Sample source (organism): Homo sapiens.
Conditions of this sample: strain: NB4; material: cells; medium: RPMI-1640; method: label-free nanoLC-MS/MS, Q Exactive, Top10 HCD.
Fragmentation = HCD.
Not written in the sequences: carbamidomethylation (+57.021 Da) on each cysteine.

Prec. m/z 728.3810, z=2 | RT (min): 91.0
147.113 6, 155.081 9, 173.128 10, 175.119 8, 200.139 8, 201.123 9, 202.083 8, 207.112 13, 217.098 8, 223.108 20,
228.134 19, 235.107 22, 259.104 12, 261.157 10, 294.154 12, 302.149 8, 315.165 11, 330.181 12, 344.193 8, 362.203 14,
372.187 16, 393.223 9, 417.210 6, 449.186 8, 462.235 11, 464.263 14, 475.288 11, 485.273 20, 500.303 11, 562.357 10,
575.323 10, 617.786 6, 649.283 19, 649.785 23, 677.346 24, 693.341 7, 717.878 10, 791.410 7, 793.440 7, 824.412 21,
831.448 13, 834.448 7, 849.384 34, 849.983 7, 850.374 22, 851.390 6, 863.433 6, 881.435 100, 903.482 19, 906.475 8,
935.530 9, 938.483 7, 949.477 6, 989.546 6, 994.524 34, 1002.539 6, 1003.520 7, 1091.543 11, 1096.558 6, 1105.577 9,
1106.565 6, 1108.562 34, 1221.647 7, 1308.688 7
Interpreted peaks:
y1	147.113
y2	261.157
y3	362.203
y4	475.288
y6	677.346
y7	824.412
y8	881.435
y9	994.524
y10	1108.562
y11	1221.647
y12	1308.688
b2	235.107
b4	462.235
b5	575.323
y3-H2O	344.193
y8-H2O	863.433
y10-NH3	1091.543
b2-H2O	217.098
b3-H2O	330.181
a2	207.112
int. SI-CO	173.128
int. IN-CO	200.139
int. SI	201.123
int. IN	228.134
int. SIN	315.165
Best candidate: FSINLGFSDLTNK
Match confidence: 0.99
PTMs: none; Formula: C66H102N16O21; Theoretical neutral mass: 1454.7405 Da; Precursor mass error: +4.7 ppm; Explained intensity: 50%; Cleavages seen: 11 of 12; From protein: FACT complex subunit SPT16 (SUPT16H, Q9Y5B9); Taxon: Homo sapiens; Neutral mass: 1454.747 Da